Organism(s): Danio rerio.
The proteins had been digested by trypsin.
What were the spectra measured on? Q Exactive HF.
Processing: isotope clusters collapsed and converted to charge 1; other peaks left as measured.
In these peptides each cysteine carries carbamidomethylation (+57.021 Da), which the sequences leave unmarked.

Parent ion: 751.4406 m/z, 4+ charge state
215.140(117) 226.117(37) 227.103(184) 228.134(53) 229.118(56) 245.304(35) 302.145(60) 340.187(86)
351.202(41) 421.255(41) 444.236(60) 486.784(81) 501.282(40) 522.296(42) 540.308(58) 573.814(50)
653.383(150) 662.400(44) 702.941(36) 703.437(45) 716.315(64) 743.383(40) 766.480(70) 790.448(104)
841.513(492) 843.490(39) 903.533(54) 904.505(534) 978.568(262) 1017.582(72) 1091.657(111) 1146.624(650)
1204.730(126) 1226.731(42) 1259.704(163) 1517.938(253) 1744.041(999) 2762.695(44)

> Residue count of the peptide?
A total of 27 residues.

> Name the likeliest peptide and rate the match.
GLLHLQQNIEIPEISLLIHPIISNVAK (near certain, 99%)

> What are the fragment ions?
y8 841.513
y9 978.568
y10 1091.657
y11 1204.730
y13++ 702.941
y14 1517.938
y16 1744.041
b4 421.255
b6 662.400
b7 790.448
b8 904.505
b9 1017.582
b10 1146.624
b10++ 573.814
b11 1259.704
b8-NH3++ 444.236
PE internal 227.103
NI internal 228.134
EIP internal 340.187
PEISLL internal 653.383
y13++ iso1 703.437

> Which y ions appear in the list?
y8, y9, y10, y11, y13, y14 and y16.

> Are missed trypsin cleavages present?
No missed cleavages.

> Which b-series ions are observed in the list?
b4, b6, b7, b8, b9, b10 and b11.

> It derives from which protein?
Cytoplasmic dynein 1 heavy chain 1 (dync1h1, Q2LEK1), residues 191 to 217.